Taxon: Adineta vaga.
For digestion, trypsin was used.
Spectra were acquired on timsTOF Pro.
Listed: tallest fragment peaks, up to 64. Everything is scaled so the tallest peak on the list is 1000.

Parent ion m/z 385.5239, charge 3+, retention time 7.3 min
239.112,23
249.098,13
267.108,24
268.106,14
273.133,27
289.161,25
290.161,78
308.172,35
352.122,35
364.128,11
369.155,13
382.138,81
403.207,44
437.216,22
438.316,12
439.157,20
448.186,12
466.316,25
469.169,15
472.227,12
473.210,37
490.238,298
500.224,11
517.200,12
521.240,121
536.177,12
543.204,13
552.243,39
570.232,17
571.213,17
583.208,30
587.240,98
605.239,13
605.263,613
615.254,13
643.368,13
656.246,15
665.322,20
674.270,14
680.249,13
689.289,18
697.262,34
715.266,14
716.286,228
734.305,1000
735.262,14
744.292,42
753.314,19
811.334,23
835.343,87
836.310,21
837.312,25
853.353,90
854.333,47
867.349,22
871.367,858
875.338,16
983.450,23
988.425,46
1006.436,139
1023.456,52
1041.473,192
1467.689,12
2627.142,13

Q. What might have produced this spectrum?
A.
- LGIHEDSNNR [99%]

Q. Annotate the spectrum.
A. 239.112 (int. HE-CO) | 249.098 (int. HE-H2O) | 267.108 (int. HE) | 289.161 (y2) | 308.172 (int. GIH) | 364.128 (int. HED-H2O) | 382.138 (int. HED) | 403.207 (y3) | 437.216 (int. GIHE) | 469.169 (int. HEDS) | 472.227 (y4-H2O) | 473.210 (y4-NH3) | 490.238 (y4) | 521.240 (y9 2+) | 605.263 (y5) | 665.322 (b6) | 716.286 (y6-H2O) | 734.305 (y6) | 853.353 (y7-H2O) | 854.333 (y7-NH3) | 871.367 (y7) | 1023.456 (y9-H2O) | 1041.473 (y9)